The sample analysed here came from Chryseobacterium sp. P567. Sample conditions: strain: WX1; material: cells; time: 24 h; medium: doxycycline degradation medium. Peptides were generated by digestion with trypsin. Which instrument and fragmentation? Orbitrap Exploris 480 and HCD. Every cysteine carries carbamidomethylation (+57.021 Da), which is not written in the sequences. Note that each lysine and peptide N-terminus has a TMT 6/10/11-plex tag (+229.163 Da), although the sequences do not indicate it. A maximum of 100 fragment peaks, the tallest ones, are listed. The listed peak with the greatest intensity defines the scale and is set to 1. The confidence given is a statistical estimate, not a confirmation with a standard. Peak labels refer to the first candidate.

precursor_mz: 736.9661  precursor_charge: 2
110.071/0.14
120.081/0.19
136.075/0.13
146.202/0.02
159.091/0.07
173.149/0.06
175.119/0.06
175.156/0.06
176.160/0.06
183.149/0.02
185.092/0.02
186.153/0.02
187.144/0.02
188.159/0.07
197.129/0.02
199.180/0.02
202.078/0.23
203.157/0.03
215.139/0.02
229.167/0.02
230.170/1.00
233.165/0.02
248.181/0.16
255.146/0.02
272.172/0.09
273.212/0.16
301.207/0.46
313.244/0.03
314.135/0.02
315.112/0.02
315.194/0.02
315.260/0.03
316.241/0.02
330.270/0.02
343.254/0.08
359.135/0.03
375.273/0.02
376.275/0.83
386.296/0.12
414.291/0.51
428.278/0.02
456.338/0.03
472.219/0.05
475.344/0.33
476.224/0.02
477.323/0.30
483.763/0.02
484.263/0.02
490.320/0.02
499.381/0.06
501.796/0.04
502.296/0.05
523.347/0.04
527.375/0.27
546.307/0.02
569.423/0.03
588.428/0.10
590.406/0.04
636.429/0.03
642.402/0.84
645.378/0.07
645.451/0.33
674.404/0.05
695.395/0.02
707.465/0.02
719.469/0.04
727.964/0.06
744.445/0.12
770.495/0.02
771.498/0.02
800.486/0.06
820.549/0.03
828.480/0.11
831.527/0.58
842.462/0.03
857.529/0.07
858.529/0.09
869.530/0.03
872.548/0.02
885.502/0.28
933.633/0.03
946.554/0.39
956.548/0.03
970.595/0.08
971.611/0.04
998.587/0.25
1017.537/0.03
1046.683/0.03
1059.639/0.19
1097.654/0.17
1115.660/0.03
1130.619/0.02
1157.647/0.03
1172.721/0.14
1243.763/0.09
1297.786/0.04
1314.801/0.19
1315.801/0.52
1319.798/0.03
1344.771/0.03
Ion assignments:
ion	m/z
W immonium	159.09
whole tag	230.17
a1	273.21
b1	301.21
int(DWG)	359.14
y1	376.28
a2	386.30
b2	414.29
int(IDWG)	472.22
y2	475.34
a3	499.38
b3	527.38
y3	588.43
b4	642.40
y4	645.45
prec-H2O^2	727.96
a5	800.49
b5	828.48
y5	831.53
b6	885.50
y6	946.55
a7	970.60
b7	998.59
y7	1059.64
b8	1097.65
y8	1172.72
Putative IDs:
#1 ALIDWGIVK (0.99)
Chemical formula: C65[13C]8H119N13[15N]2O16
Theoretical neutral mass: 1471.9168 Da
Mass error: +0.6 ppm
Bonds covered: 8 of 8
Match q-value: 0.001
Protein match: HTH-type transcriptional regulator (EU348_10050, A0A411DMC5)
Location: 63-71
Observed mass: 1471.918 Da
Stretches of unproven order: none